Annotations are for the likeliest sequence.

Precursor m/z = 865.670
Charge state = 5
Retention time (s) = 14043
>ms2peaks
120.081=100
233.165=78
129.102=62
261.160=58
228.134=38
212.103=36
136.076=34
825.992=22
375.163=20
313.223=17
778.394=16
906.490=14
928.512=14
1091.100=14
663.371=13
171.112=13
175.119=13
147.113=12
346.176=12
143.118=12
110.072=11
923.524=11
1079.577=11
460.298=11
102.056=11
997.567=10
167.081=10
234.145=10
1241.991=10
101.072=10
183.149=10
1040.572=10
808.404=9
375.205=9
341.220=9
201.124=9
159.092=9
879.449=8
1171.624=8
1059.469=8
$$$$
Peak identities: immonium Q = 101.07; immonium E = 102.06; immonium F = 120.08; y1-H2O = 129.10; immonium Y = 136.08; internal-IG-CO = 143.12; y1 = 147.11; internal-IG = 171.11; internal-LS = 201.12; internal-PN = 212.10; internal-LN = 228.13; a2 = 233.17; y2 = 234.15; b2 = 261.16; internal-LKA = 313.22; internal-IGGL = 341.22; internal-PNY = 375.16; internal-FNL = 375.21; y7 = 663.37; y8 = 778.39; y9 = 906.49; y18++ = 923.52; y20++ = 1040.57; y21++ = 1091.10
Assignment: LFIGGLPNYLNDDQVKELLTSFGPLKAFNLVKDSATGLSK picked at isotope +1 0.25 or LFIGGLPN[Deamidated]YLNDDQVKELLTSFGPLKAFNLVKDSATGLSK 0.15 or LFIGGLPNYLN[Deamidated]DDQVKELLTSFGPLKAFNLVKDSATGLSK 0.15 or LFIGGLPNYLNDDQ[Deamidated]VKELLTSFGPLKAFNLVKDSATGLSK 0.05
Observed mass: 4323.314 Da (M+1 peak)

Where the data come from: Taxonomy: Homo sapiens. Sample conditions: material: peripheral blood mononuclear cells; treatment: untreated control; extract: nuclear proteins; method: Q Exactive LC-MS/MS. The peptides result from digestion with trypsin. Fragmented using HCD.